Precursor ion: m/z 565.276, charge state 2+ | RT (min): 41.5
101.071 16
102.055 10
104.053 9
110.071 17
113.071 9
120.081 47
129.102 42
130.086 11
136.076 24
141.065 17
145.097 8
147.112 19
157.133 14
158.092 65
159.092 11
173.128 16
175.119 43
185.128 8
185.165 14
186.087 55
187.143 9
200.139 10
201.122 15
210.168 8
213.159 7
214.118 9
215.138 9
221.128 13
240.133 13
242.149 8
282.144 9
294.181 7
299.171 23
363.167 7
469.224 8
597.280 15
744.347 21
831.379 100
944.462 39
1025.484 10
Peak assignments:
ion	m/z
y1+	175.119
y3+	469.224
y4+	597.280
y5+	744.347
y6+	831.379
y7+	944.462
b2+	186.087
b3+	299.171
b3-NH3+	282.144
a2+	158.092
int. AI-CO	157.133
int. IS-CO	173.128
int. AI	185.128
int. IS	201.122
int. SFQ	363.167
Imm-Q	101.071
Imm-M	104.053
Imm-F	120.081
Imm-Y	136.076
First choice: NAISFQMYR (confidence 0.99)
Chemical formula: C50H76N14O14S
Explained intensity: 67%
Backbone bonds with an ion: 6 of 8
Protein: Enoyl-CoA delta isomerase 2 (Eci2, Q9WUR2)
Species: Mus musculus
Residues whose order the peaks leave open: N1-A2, M7-Y8

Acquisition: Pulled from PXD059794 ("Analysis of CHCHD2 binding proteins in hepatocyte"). Origin (species): Mus musculus. Conditions of this sample: material: primary hepatocytes; genotype: overexpression of human CHCHD2 (adenovirus); extract: co-immunoprecipitation eluate. The peptides come from proteins digested with trypsin. Spectra from Q Exactive HF.